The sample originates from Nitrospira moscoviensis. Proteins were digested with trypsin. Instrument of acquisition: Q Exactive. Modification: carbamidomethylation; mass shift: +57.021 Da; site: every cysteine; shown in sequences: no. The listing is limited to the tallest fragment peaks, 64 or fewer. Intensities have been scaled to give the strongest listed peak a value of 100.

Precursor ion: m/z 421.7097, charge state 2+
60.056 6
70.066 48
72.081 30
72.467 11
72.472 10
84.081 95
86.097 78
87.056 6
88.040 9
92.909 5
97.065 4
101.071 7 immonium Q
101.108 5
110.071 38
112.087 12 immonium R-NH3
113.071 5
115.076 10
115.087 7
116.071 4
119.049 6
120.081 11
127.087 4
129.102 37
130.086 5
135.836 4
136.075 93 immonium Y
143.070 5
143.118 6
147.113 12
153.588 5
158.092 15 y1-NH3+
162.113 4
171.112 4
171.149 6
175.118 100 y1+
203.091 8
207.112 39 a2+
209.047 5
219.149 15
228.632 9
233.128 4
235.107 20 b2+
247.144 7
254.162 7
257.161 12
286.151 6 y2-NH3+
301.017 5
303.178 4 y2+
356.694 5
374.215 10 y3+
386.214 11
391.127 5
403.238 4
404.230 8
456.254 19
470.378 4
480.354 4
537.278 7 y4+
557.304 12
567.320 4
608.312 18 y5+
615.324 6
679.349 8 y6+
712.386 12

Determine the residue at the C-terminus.
Arginine (R)

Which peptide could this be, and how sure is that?
YAAYAQR 99%

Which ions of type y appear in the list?
y1, y2, y3, y4, y5 and y6.

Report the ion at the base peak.
Identity of m/z 175.118: y1+ - the last residue (R), charge 1+.